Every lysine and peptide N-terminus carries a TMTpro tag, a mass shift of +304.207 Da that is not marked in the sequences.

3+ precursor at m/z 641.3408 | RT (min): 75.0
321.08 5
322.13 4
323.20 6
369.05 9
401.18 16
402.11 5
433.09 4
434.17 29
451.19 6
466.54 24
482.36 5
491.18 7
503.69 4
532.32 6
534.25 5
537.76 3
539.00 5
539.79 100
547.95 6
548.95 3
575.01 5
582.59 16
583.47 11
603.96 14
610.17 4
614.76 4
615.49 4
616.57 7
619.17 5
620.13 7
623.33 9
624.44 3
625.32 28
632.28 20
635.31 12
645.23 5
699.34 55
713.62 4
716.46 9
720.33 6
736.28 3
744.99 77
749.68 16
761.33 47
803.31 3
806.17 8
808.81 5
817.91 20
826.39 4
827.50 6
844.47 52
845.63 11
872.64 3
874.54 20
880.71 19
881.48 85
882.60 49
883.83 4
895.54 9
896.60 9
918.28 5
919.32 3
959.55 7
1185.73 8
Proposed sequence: EFRPEDQPW[Dioxidation]LLR, probability 0.90
PTMs: dioxidation on W9
Molecular formula: C81[13C]7H133N21[15N]2O25
Protein match: General transcription factor IIF subunit 1 (Gtf2f1, Q3THK3)
Taxon: Mus musculus
Observed mass: 1921.001 Da
Fragment ions: b6++ 539.79, y11++ 744.99, y5-NH3 699.34, y6 844.47, b9++ 761.33, b1 434.17, b11++ 874.54, b10++ 817.91, y3 401.18, b7++ 603.96, parent-H2O+++ 635.31, y6 iso1 845.63, b3++ 369.05, y5 716.46, y9 1185.73, y7 959.55, b3-NH3 720.33, y3 iso1 402.11, b5++ 482.36

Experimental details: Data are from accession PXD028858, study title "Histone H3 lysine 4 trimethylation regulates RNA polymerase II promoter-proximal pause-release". The sample material stems from Mus musculus. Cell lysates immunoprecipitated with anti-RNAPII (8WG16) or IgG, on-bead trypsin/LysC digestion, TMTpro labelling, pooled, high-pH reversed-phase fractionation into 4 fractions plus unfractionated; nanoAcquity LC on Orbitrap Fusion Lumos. Protease: trypsin. Mass spectrometer: Orbitrap Fusion Lumos. Fragmentation method: CID. MS2 resolution: low (0.5 m/z tolerance).